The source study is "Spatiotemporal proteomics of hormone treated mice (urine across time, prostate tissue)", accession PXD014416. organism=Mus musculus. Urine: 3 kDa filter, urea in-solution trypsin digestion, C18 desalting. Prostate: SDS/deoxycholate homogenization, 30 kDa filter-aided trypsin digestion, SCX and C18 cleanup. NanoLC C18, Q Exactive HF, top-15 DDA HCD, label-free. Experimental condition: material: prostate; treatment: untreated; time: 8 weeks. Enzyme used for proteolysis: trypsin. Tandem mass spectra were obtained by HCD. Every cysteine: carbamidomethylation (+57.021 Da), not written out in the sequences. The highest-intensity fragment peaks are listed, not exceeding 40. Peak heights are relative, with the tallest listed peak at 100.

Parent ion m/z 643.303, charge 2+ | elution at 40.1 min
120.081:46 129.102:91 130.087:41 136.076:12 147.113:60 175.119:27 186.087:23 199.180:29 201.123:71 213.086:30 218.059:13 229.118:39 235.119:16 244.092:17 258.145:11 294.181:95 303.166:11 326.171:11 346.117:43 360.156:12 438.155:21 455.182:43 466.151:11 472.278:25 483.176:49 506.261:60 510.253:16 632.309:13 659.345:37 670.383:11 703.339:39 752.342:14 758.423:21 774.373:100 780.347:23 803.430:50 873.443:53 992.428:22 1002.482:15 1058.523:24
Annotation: 120.08 [imm(F)], 129.10 [y1-H2O], 130.09 [y1-NH3], 147.11 [y1], 218.06 [b2], 294.18 [y2], 326.17 [internal-LPD], 346.12 [b3], 360.16 [internal-PDF], 455.18 [a4], 466.15 [b4-NH3], 483.18 [b4], 506.26 [y4], 510.25 [internal-PSLPD], 780.35 [b7], 803.43 [y7], 992.43 [b9]
Rank 1: CGQHPSLPDFK, probability 0.99
Mods: only the fixed ones
Elemental formula: C56H84N16O17S
Theoretical neutral mass: 1284.5921 Da
Matched intensity: 51%
Cleavages seen: 6 of 10
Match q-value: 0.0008
Protein match: Mucin-2 (Fcgbpl1, E9PVG8)
Species: Mus musculus
Specificity: one end was not made by the enzyme